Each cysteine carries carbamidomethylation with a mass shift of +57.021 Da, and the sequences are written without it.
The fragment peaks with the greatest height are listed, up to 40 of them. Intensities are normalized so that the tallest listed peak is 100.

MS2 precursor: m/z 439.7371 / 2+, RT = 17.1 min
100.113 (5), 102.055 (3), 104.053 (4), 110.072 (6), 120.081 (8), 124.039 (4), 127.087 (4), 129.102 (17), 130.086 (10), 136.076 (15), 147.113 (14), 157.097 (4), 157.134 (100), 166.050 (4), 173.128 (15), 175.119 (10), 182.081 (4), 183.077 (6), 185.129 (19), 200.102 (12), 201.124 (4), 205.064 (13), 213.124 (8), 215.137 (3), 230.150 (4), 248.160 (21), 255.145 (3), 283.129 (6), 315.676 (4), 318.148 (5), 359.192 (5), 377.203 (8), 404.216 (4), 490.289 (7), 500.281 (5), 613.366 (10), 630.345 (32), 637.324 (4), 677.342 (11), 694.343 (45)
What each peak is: 147.113 -> y1; 248.160 -> y2; 377.203 -> y3; 490.289 -> y4; 637.324 -> y5; 694.343 -> y6; 404.216 -> y7²⁺; 185.129 -> b2; 129.102 -> y1-H2O; 130.086 -> y1-NH3; 230.150 -> y2-H2O; 359.192 -> y3-H2O; 630.345 -> y6-CH4SO; 157.134 -> a2; 205.064 -> internal-GM[+15.9949]; 318.148 -> internal-LGM[+15.9949]; 102.055 -> immonium E; 104.053 -> immonium M
Sequences that fit:
1) ALGM[+15.9949]IETK (high)
Mods: oxidation on M4 | Molecular formula: C37H67N9O13S | Theoretical neutral mass: 877.4579 Da | Explained intensity: 68% | Bonds covered: 7 of 7 | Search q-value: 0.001 | Neutral mass: 877.460 Da | Specificity: one end was not made by the enzyme | Order not shown by the fragments: none

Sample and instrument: The peptides come from proteins digested with trypsin. The measurements used Q Exactive HF as the mass spectrometer and HCD for fragmentation.